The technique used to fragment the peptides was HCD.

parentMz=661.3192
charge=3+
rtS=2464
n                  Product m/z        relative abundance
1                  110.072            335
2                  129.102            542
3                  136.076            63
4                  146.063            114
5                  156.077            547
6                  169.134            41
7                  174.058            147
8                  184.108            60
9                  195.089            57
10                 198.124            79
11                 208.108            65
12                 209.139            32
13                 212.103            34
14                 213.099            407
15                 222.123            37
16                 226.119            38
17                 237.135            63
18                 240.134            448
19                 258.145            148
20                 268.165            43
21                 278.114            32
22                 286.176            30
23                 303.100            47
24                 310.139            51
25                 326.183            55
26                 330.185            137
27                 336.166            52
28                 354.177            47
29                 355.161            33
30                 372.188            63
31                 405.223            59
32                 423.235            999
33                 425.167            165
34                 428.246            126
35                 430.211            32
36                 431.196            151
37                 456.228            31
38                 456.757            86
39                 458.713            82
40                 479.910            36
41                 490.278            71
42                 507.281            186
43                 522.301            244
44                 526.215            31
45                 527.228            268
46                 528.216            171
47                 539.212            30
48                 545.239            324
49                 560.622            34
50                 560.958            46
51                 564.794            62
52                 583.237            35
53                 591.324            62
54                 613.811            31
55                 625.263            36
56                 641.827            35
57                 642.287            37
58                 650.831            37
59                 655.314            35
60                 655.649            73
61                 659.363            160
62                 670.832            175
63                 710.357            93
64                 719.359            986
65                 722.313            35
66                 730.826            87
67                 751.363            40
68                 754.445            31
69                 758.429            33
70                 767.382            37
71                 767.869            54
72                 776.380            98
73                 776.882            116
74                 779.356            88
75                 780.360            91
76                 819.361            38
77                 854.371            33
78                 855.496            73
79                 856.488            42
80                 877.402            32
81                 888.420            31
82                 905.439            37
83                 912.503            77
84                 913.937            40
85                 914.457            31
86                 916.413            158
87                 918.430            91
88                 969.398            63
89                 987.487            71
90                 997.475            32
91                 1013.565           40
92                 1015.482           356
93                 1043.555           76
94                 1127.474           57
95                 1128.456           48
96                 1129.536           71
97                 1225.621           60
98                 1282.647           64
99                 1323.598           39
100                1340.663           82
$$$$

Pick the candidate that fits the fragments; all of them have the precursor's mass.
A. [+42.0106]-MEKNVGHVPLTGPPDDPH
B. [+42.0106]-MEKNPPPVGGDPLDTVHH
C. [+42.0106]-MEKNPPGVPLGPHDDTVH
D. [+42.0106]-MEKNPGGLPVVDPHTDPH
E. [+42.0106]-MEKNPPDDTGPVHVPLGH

Choice E, [+42.0106]-MEKNPPDDTGPVHVPLGH. Per candidate, the matched b and y ions number 8 for A, 11 for B, 11 for C, 12 for D and 29 for E.

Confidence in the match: confident
Peak labels: [(423.235, "y4"), (719.359, "y14²⁺"), (156.077, "y1"), (240.134, "int EK-H2O"), (213.099, "y2"), (110.072, "immonium H"), (545.239, "b4"), (527.228, "b4-H2O"), (522.301, "y5"), (507.281, "y10²⁺"), (670.832, "y13²⁺"), (528.216, "b4-NH3"), (425.167, "int PPDD"), (659.363, "y6"), (431.196, "b3"), (258.145, "int EK"), (174.058, "b1"), (330.185, "y6²⁺"), (428.246, "y8²⁺"), (776.882, "y15²⁺+i"), (146.063, "a1"), (776.380, "y15²⁺"), (710.357, "y14-H2O²⁺"), (780.360, "b14²⁺"), (730.826, "b13²⁺"), (456.757, "y9²⁺"), (1340.663, "y13"), (912.503, "y9"), (655.649, "prec-NH3³⁺"), (969.398, "b8"), (237.135, "int VH"), (372.188, "int EKN"), (564.794, "y11²⁺"), (184.108, "int NP-CO"), (405.223, "y4-H2O"), (195.089, "y2-H2O"), (1127.474, "b10"), (326.183, "y3"), (767.869, "y15-NH3²⁺"), (310.139, "int PPD"), (354.177, "int EKN-H2O"), (303.100, "b2"), (560.958, "y16³⁺+i"), (268.165, "int PLG"), (913.937, "b17²⁺"), (1323.598, "b12"), (642.287, "b5"), (767.382, "y15-H2O²⁺"), (625.263, "b5-NH3"), (583.237, "int PPDDTG"), (722.313, "b6-NH3"), (655.314, "prec-H2O³⁺"), (560.622, "y16³⁺"), (212.103, "int NP"), (758.429, "y7"), (854.371, "b7"), (209.139, "int VH-CO"), (526.215, "int PPDDT")]